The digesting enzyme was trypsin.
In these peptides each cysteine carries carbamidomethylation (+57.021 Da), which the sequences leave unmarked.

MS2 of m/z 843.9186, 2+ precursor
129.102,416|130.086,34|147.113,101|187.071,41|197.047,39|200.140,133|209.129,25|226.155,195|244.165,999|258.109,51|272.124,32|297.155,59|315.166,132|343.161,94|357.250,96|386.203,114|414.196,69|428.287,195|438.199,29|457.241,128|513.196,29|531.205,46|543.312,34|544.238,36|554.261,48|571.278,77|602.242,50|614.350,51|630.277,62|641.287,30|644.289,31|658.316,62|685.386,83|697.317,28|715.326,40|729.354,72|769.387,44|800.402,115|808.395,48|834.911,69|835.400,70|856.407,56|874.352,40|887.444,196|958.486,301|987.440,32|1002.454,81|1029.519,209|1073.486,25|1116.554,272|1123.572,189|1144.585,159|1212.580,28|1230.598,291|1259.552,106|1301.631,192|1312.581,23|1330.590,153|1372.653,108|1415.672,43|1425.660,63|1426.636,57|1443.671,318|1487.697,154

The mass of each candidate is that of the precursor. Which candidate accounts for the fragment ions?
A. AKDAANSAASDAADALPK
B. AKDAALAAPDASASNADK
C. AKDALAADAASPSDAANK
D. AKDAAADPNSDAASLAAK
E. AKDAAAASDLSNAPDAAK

Choice A (AKDAANSAASDAADALPK).

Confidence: 99%
Labelled peaks: 129.102 = y1-H2O; 130.086 = y1-NH3; 147.113 = y1; 187.071 = DA internal; 200.140 = b2; 226.155 = y2-H2O; 244.165 = y2; 258.109 = DAA internal; 297.155 = b3-H2O; 315.166 = b3; 357.250 = y3; 386.203 = b4; 428.287 = y4; 457.241 = b5; 543.312 = y5; 554.261 = b6-NH3; 571.278 = b6; 614.350 = y6; 630.277 = b14++; 641.287 = b7-NH3; 658.316 = b7; 685.386 = y7; 729.354 = b8; 808.395 = y17++; 834.911 = p-H2O++; 835.400 = p-NH3++; 887.444 = y9; 958.486 = y10; 1002.454 = b11; 1029.519 = y11; 1073.486 = b12; 1116.554 = y12; 1212.580 = y13-H2O; 1230.598 = y13; 1259.552 = b14; 1301.631 = y14; 1312.581 = b15-H2O; 1330.590 = b15; 1415.672 = a16; 1425.660 = b16-H2O; 1426.636 = b16-NH3; 1443.671 = b16; 1487.697 = y16